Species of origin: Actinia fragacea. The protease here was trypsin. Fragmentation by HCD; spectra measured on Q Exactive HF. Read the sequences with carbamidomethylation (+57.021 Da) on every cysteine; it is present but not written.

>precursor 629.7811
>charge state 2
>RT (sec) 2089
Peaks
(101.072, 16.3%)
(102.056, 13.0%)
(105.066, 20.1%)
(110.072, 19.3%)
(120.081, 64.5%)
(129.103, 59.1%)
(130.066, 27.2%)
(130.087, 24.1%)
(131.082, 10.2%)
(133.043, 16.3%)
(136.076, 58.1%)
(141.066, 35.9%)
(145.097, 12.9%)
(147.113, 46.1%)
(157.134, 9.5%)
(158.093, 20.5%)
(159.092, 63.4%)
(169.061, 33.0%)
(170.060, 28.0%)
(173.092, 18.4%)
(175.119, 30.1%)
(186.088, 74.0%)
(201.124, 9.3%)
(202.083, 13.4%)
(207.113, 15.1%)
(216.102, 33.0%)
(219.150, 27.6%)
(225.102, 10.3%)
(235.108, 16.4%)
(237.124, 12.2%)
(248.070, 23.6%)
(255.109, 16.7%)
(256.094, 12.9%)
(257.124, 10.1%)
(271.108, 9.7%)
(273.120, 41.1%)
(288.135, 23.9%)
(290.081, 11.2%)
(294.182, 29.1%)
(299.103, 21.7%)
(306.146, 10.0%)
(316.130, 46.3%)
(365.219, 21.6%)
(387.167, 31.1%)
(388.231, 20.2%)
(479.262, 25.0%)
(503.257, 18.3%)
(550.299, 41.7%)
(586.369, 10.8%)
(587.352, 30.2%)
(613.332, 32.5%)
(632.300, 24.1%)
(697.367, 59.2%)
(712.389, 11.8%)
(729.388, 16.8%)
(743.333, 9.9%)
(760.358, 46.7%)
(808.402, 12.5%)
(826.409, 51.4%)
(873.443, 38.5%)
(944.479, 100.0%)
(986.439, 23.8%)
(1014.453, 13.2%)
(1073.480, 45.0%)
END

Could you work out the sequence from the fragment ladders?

The precursor ion (m/z 629.7811, charge 2+) has a neutral mass of 1257.548 Da.

Start at 19.018 (water plus a proton) and follow the y series from the C-terminus:
y1 147.113: +128.095 = K
y2 294.182: +147.069 = F
y3 365.219: +71.037 = A
y4 479.262: +114.043 = N
y5 550.299: +71.037 = A
y6 697.367: +147.068 = F
y7 826.409: +129.042 = E
y8 986.439: +160.030 = C(+57.02)
y9 1073.480: +87.041 = S
The last y ion falls 185.07 short of MH+, which corresponds to a gap that may be A + N, or G + Q (this step gives no order)

Series: b; read from: N-terminus; start: a proton (1.007):
b2 186.088: +185.081 = a gap that may be A + N, or G + Q (this step gives no order)
b3 273.120: +87.032 = S

Combined: [gap 185.081]SCEFANAFK. These steps give only the mass of each gap.

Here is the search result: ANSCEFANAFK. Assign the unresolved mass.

185.081: AN, 185.080 by calculation
Whole peptide: calculated 1257.545 Da, measured 1257.548.

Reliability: 99%
Fragment ions:
102.056 E immonium
120.081 F immonium
129.103 y1-H2O
130.087 y1-NH3
133.043 C(cam) immonium
147.113 y1
158.093 a2
169.061 b2-NH3
186.088 b2
255.109 b3-H2O
256.094 b3-NH3
257.124 int ANA
273.120 b3
294.182 y2
365.219 y3
479.262 y4
550.299 y5
697.367 y6
808.402 y7-H2O
826.409 y7
986.439 y8
1073.480 y9